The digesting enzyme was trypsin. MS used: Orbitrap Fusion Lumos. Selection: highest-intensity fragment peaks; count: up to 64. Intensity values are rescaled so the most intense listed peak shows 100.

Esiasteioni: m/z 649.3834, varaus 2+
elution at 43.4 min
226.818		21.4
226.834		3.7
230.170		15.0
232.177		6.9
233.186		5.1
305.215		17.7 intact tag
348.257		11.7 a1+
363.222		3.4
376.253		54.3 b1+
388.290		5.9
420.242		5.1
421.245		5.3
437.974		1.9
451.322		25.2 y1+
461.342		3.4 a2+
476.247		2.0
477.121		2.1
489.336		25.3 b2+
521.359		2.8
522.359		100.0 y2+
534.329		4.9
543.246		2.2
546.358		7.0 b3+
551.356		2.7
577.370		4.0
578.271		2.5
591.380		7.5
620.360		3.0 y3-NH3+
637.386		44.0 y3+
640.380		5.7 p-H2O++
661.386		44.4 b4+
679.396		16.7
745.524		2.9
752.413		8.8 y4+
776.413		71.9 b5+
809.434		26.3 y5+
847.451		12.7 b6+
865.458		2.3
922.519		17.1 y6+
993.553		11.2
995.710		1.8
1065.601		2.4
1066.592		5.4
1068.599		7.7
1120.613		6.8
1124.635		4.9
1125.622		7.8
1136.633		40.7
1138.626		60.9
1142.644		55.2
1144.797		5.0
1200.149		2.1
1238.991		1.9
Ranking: {"(tmtpro)-AIGDN(deam)AK(tmtpro)": "high, 99%"}
Formula: C44[13C]14H98N10[15N]4O18
Calculated monoisotopic mass: 1296.7535 Da
Bond coverage: 6 of 6
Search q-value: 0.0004
Measured neutral mass: 1296.752 Da
Order not shown by the fragments: none